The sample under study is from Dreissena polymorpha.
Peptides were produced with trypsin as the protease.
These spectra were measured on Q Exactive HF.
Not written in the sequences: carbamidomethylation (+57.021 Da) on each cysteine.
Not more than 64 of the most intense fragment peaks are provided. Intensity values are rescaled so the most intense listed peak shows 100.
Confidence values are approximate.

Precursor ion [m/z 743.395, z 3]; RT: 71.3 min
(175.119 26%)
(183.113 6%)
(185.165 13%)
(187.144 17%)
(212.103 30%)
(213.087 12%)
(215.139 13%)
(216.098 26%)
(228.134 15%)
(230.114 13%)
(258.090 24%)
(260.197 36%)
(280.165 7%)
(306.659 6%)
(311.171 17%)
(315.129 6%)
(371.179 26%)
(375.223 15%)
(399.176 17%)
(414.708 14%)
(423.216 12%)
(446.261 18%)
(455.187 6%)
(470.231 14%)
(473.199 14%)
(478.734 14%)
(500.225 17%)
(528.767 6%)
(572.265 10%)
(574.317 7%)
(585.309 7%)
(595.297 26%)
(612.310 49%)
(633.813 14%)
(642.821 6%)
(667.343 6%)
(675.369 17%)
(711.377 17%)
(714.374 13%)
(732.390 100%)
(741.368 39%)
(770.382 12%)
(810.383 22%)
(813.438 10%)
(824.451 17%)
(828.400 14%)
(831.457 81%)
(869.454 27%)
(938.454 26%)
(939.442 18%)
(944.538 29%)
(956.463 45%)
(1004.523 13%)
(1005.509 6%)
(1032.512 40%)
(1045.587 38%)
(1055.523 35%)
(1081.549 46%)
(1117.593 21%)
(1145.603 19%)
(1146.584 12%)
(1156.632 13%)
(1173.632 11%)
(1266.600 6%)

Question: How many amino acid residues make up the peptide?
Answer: 20 residues in total.

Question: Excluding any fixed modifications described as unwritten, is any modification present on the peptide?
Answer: None.

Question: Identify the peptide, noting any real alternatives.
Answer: NFHTLQSQVQTLVGTQADLK (99%)

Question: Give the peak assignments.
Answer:
int(TL-CO): 187.144
int(QT-H2O): 212.103
int(TL): 215.139
int(QS): 216.098
int(QV): 228.134
int(QT): 230.114
y_2: 260.197
int(QAD): 315.129
a_3: 371.179
y_3: 375.223
b_3: 399.176
b_7²⁺: 414.708
y_4: 446.261
b_8²⁺: 478.734
b_4: 500.225
y_5: 574.317
b_5-H2O: 595.297
b_11-H2O²⁺: 633.813
b_11²⁺: 642.821
y_6: 675.369
y_7-H2O: 714.374
y_7: 732.390
b_6: 741.368
b_7-H2O: 810.383
y_8-H2O: 813.438
b_7: 828.400
y_8: 831.457
b_8-H2O: 938.454
b_8-NH3: 939.442
y_9: 944.538
b_8: 956.463
b_19-H2O²⁺: 1032.512
y_10: 1045.587
b_9: 1055.523
y_11-NH3: 1156.632
y_11: 1173.632
b_11-H2O: 1266.600
Probable second peptide in the scan: NGAREEIVYIPCIVPPQDR (3+), giving y_1 175.119, y_5 612.310, y_6 711.377, b_7 770.382, y_9 1081.549